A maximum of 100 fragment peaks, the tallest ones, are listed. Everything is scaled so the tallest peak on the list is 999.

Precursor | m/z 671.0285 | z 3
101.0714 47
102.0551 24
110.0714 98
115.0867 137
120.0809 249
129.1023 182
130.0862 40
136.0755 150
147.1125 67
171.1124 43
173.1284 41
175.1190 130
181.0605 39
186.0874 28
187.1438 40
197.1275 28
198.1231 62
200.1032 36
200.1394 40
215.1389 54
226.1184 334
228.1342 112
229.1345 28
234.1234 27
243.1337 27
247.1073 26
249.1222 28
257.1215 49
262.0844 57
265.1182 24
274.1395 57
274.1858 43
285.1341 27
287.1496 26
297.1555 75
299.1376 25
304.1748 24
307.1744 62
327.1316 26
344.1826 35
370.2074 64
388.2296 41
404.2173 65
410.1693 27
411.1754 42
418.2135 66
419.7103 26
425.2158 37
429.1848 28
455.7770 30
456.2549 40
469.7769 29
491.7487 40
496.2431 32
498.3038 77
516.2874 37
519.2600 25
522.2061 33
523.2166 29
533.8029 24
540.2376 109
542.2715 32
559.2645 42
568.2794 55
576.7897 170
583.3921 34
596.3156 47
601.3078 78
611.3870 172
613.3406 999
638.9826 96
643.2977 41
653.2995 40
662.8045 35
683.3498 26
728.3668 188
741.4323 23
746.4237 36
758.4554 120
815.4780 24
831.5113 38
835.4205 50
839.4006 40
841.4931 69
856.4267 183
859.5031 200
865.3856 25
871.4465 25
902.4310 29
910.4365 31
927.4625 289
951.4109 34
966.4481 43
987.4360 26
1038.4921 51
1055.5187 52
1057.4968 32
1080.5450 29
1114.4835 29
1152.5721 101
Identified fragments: 175.1190 [y1+], 274.1858 [y2+], 388.2296 [y3+], 516.2874 [y4+], 613.3406 [y5+], 307.1744 [y5++], 728.3668 [y6+], 856.4267 [y7+], 927.4625 [y8+], 1055.5187 [y9+], 1152.5721 [y10+], 576.7897 [y10++], 498.3038 [b5+], 611.3870 [b6+], 758.4554 [b7+], 859.5031 [b8+], 596.3156 [y5-NH3+], 839.4006 [y7-NH3+], 419.7103 [y7-H2O++], 910.4365 [y8-NH3+], 1038.4921 [y9-NH3+], 519.2600 [y9-H2O++], 568.2794 [y10-NH3++], 741.4323 [b7-NH3+], 841.4931 [b8-H2O+], 469.7769 [b9-H2O++], 533.8029 [b10-H2O++], 583.3921 [a6+], 831.5113 [a8+], 186.0874 [int. NA], 198.1231 [int. PQ-CO], 200.1032 [int. QA], 200.1394 [int. IN-CO], 226.1184 [int. PQ], 228.1342 [int. IN], 249.1222 [int. FT], 257.1215 [int. NAA], 297.1555 [int. PQA], 370.2074 [int. INAA], 425.2158 [int. PQAQ], 540.2376 [int. PQAQD], 101.0714 [imm. Q], 120.0809 [imm. F]
Putative peptide: KINAAIFTPQAQDPQNVR (prob. 99%)
Modified residues: none; Elemental formula: C88H143N27O27; Precursor error: -0.5 ppm; Matched intensity: 64%; Species: Mus musculus; Residues whose order the peaks leave open: K1-A5

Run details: The specimen is from Mus musculus. Experimental condition: genotype: wild type; material: kidney; extract: integral membrane fraction (carbonate-extracted); time: adult. Cleaved with trypsin.